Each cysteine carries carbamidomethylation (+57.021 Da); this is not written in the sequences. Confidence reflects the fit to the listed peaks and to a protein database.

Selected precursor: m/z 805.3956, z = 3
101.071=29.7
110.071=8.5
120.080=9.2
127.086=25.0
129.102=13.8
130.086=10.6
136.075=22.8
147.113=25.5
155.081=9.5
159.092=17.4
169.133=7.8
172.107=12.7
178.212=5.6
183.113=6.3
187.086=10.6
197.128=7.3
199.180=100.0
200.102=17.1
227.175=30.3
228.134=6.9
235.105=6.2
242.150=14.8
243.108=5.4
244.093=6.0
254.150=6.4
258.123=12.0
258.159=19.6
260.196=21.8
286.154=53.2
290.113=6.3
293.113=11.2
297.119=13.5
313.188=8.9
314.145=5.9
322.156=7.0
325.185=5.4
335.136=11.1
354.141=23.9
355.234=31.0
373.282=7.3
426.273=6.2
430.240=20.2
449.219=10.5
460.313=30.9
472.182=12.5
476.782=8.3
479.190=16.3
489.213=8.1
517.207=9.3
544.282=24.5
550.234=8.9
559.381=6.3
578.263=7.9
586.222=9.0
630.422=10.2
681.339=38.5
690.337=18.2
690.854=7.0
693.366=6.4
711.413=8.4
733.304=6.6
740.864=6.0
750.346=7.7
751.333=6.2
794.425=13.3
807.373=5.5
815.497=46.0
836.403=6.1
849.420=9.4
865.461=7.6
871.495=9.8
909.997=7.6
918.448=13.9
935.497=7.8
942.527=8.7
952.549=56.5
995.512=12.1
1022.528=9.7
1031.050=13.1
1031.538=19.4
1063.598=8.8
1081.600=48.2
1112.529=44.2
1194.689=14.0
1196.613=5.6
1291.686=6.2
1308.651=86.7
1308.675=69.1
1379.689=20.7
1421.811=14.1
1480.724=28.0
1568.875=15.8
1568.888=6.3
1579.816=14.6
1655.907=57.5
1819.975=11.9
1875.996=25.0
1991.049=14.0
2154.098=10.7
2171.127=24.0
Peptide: VWYEWAVTAPVCSAIHNPTGR - very strong, 99%
Molecular formula: C110H160N30O30S | Precursor error: +0.5 ppm | Backbone bonds with an ion: 13 of 20 | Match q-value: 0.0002 | Precursor neutral mass: 2413.165 Da | Order not shown by the fragments: V1-W2, W5-A6, P10-V11, C12-S13, P18-R21
Annotated peaks: 430.240 [y4]; 544.282 [y5]; 681.339 [y6]; 794.425 [y7]; 865.461 [y8]; 1112.529 [y10]; 1308.651 [y12]; 1379.689 [y13]; 690.337 [y13²⁺]; 1480.724 [y14]; 740.864 [y14²⁺]; 1579.816 [y15]; 286.154 [b2]; 449.219 [b3]; 578.263 [b4]; 258.159 [a2]; 479.190 [WYE internal]; 110.071 [immonium H]; 136.075 [immonium Y]; 159.092 [immonium W]
Further peaks fit a co-eluting peptide: IIQANGYSFINIEHGQAVSLLK (3+, m/z 805.77): 147.113 [y1]; 227.175 [b2]; 260.196 [y2]; 355.234 [b3]; 373.282 [y3]; 426.273 [b4]; 460.313 [y4]; 559.381 [y5]; 815.497 [y8]; 952.549 [y9]; 1081.600 [y10]; 1194.689 [y11]; 1421.811 [y13]; 1568.875 [y14]; 1655.907 [y15]; 1875.996 [y17]

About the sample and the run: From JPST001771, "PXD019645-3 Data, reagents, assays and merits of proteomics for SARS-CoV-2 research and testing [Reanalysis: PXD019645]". Experimental condition: material: cells. Enzymatic digestion was performed using trypsin. The instrument was Orbitrap Fusion Lumos.